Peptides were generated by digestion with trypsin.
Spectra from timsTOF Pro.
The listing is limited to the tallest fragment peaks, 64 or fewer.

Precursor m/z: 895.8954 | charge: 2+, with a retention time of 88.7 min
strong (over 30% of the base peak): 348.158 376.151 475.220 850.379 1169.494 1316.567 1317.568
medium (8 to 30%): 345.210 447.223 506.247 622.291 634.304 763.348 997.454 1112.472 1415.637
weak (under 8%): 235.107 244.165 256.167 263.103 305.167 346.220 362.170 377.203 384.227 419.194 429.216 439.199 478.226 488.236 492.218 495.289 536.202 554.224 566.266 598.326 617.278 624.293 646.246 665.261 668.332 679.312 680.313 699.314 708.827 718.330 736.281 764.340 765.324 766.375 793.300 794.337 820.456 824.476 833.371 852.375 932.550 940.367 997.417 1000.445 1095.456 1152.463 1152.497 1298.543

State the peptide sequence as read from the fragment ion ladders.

The precursor ion (m/z 895.8954, charge 2+) has a neutral mass of 1789.776 Da.

Beginning at water plus a proton (19.018), read the y ions from the C-terminus:
y? 377.203: +358.185 = a gap that this step does not resolve
y? 506.247: +129.044 = E
y? 634.304: +128.057 = Q
y? 763.348: +129.044 = E
y? 850.379: +87.031 = S
y? 997.454: +147.075 = F
y? 1112.472: +115.018 = D
y? 1169.494: +57.022 = G
y? 1316.567: +147.073 = F
y? 1415.637: +99.070 = V
From the end of the y ladder to the whole peptide (MH+): 375.15 = a gap that this step does not resolve

b series (read from the N-terminus; start 1.007, a proton):
b? 376.151: +375.144 = a gap that this step does not resolve
b? 475.220: +99.069 = V
b? 622.291: +147.071 = F
b? 679.312: +57.021 = G
b? 794.337: +115.025 = D

These steps get as far as [375.144 Da]VFGDFSEQE[358.185 Da], leaving the gaps open.

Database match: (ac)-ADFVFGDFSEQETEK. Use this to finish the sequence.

The gap of 375.144 is (ac)-ADF, calculated 375.143.
The gap of 358.185 is TEK, calculated 358.185.
Total: 1789.768 Da calculated, 1789.776 Da from the precursor.

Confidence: firm
Peak identities: y3 = 377.203 | y4 = 506.247 | y5 = 634.304 | y6 = 763.348 | y7 = 850.379 | y8 = 997.454 | y9 = 1112.472 | y10 = 1169.494 | y11 = 1316.567 | y12 = 1415.637 | b3 = 376.151 | b4 = 475.220 | b5 = 622.291 | b6 = 679.312 | b7 = 794.337 | y4-H2O = 488.236 | y5-NH3 = 617.278 | y9-NH3 = 1095.456 | y10-NH3 = 1152.463 | y11-H2O = 1298.543 | y12-H2O(2+) = 699.314 | a3 = 348.158 | a4 = 447.223 | FS internal = 235.107 | DF internal = 263.103 | DFV internal = 362.170 | VFGD internal = 419.194 | y11 M+1 = 1317.568